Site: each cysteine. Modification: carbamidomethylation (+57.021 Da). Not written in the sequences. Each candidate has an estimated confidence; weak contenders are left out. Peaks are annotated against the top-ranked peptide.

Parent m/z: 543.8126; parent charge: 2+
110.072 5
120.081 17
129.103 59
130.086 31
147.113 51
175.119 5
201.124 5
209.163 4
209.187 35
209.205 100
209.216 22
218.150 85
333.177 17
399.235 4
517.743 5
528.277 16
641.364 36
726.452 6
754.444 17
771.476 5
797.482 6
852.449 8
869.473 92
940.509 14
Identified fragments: 147.113 -> y1, 218.150 -> y2, 333.177 -> y3, 399.235 -> b3, 528.277 -> b4, 641.364 -> b5, 754.444 -> b6, 869.473 -> b7, 940.509 -> b8, 129.103 -> y1-H2O, 130.086 -> y1-NH3, 201.124 -> y2-NH3, 852.449 -> b7-NH3, 726.452 -> a6
Assignment: RIEELIDAK (confidence 0.99)
Modifications: none
Theoretical neutral mass: 1085.6081 Da
Error: +2.4 ppm
Bond coverage: 6 of 8
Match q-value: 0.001
Precursor neutral mass: 1085.611 Da

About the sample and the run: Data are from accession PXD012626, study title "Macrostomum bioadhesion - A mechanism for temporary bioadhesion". The sample was sourced from Macrostomum lignano. Conditions of this sample: strain: DV1; material: tail tissue; extract: deglycosylated. Digestion enzyme: trypsin. Fragmentation was carried out by HCD, with Q Exactive as the instrument.